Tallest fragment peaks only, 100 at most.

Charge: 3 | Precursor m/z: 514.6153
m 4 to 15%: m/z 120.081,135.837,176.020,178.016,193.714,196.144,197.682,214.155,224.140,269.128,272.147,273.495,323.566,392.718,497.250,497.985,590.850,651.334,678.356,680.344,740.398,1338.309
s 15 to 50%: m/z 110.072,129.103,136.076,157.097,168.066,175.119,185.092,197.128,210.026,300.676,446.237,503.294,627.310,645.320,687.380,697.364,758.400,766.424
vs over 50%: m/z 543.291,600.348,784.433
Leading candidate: KTQSEALPSPSLQR [90%]
Modified residues: none
Chemical formula: C65H112N20O23
Monoisotopic mass: 1540.8209 Da
Error: +2.0 ppm
Explained intensity: 52%
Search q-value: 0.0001
Stretches of unproven order: K1-A6, S11-Q13
Marked peaks: 600.348 (y5); 784.433 (y7); 645.320 (b6); 758.400 (b7); 687.380 (y6); 300.676 (y5^2+); 503.294 (y4); 766.424 (y7-H2O); 185.092 (int PS); 175.119 (y1); 157.097 (int PS-CO); 627.310 (b6-H2O); 740.398 (b7-H2O); 392.718 (y7^2+)

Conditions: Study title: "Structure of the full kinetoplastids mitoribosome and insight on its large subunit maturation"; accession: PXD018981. Organisms in this study: Leishmania tarentolae and Trypanosoma cruzi cruzi. The protein sample was treated with trypsin for digestion. Acquisition instrument: Q Exactive.